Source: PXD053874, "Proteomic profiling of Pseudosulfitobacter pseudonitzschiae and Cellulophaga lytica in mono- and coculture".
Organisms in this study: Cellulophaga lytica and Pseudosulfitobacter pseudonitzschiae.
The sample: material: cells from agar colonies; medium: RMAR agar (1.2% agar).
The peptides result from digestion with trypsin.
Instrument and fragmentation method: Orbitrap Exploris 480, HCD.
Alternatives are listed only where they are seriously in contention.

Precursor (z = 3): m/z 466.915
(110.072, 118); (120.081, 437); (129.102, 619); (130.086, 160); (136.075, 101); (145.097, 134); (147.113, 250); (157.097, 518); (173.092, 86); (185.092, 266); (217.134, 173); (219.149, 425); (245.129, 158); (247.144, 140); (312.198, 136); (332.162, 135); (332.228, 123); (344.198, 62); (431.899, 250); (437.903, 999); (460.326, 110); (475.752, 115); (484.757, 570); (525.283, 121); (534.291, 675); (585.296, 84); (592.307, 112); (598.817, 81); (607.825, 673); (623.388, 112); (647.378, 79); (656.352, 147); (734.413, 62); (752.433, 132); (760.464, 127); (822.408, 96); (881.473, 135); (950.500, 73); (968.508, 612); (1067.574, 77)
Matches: {"SPFVSEEYKGKK": "near certain"}
Mods: none
Formula: C64H99N15O20
Share of listed intensity explained: 89%
Bonds covered: 10 of 11
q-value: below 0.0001
Residues whose order the peaks leave open: G10-K11
Peaks accounted for: 120.08 imm. F, 129.10 y1-18, 130.09 y1-17, 136.08 imm. Y, 147.11 y1, 157.10 a2, 185.09 b2, 217.13 internal PF-28, 219.15 internal FV-28, 245.13 internal PF, 247.14 internal FV, 312.20 y5^2+, 332.16 b3, 332.23 y3, 344.20 internal PFV, 437.90 y11^3+, 460.33 y4, 475.75 y8-18^2+, 484.76 y8^2+, 525.28 y9-18^2+, 534.29 y9^2+, 598.82 y10-18^2+, 607.83 y10^2+, 623.39 y5, 656.35 y11^2+, 734.41 y6-18, 752.43 y6, 881.47 y7, 950.50 y8-18, 968.51 y8, 1067.57 y9